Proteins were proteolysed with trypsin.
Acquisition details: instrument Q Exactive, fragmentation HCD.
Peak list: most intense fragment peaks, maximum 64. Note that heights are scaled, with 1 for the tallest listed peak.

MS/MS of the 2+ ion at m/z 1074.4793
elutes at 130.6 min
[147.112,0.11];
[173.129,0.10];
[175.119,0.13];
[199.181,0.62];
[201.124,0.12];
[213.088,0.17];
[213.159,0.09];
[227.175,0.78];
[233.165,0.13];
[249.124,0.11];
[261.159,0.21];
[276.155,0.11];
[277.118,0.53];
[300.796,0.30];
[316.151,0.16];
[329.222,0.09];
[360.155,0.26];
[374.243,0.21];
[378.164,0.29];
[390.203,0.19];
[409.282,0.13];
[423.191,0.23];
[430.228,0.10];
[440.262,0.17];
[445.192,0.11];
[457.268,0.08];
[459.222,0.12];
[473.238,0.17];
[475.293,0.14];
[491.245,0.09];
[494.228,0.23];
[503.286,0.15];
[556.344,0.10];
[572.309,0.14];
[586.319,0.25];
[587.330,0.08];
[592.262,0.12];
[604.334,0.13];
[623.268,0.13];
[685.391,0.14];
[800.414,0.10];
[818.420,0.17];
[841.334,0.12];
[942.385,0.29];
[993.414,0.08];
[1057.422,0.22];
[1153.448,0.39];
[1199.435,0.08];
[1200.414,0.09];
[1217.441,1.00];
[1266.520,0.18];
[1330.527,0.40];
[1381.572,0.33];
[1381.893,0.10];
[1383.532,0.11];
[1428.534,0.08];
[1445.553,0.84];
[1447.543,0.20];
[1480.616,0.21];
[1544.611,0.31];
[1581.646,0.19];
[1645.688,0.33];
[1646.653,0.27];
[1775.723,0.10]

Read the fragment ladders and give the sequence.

Precursor at m/z 1074.4793 and 2+, hence neutral mass 2146.944 Da.

Reading the y ions from the C-terminus, with water plus a proton (19.018) as the start:
y1 147.112: +128.094 = K
y2 276.155: +129.043 = E
y3 423.191: +147.036 = M(+15.99)
y4 494.228: +71.037 = A
y5 623.268: +129.040 = E
y? 841.334: +218.066 = a gap that fits A + M(+15.99), or M + S (order open)
y? 942.385: +101.051 = T
y? 1057.422: +115.037 = D
y? 1217.441: +160.019 = C(+57.02)
y? 1330.527: +113.086 = L/I
y? 1445.553: +115.026 = D
y? 1544.611: +99.058 = V
Mass difference, last y ion to MH+: 603.34 = a gap that this step does not resolve

b series, N-terminal end first, starting from the mass of a proton (1.007):
b2 227.175: +226.168 = a gap consistent with L/I + L/I
b3 374.243: +147.068 = F
b4 503.286: +129.043 = E
b5 604.334: +101.048 = T
b7 818.420: +214.086 = a gap that fits D + V (order open)

Combined: [226.168 Da]FETVDLC(cam)DT[218.066 Da]EAM(ox)EK. These steps give only the mass of each gap. I and L are not distinguished.

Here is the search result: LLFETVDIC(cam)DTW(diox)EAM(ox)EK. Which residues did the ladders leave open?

226.168 = LL (calculated 226.168)
218.066 = W(diox) (calculated 218.069)
Peptide mass: 2146.944 Da (calculated).

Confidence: 90%
Assignments:
y1: 147.112
y2: 276.155
y3: 423.191
y4: 494.228
y5: 623.268
y6: 841.334
y7: 942.385
y8: 1057.422
y9: 1217.441
y10: 1330.527
y11: 1445.553
y12: 1544.611
y13: 1645.688
b2: 227.175
b3: 374.243
b4: 503.286
b5: 604.334
b7: 818.420
y4-CH4SO: 430.228
y8-CH4SO: 993.414
y9-CH4SO: 1153.448
y9-H2O: 1199.435
y9-NH3: 1200.414
y10-CH4SO: 1266.520
y11-NH3: 1428.534
y12-CH4SO: 1480.616
b5-H2O: 586.319
b6-H2O: 685.391
b7-H2O: 800.414
a2: 199.181
a4: 475.293
internal TV-CO: 173.129
internal TV: 201.124
internal LF-CO: 233.165
internal FE-CO: 249.124
internal LF: 261.159
internal FE: 277.118
internal TVD: 316.151
internal FET-H2O: 360.155
internal FET: 378.164
internal LFE: 390.203
internal ETVD: 445.192
internal LFET: 491.245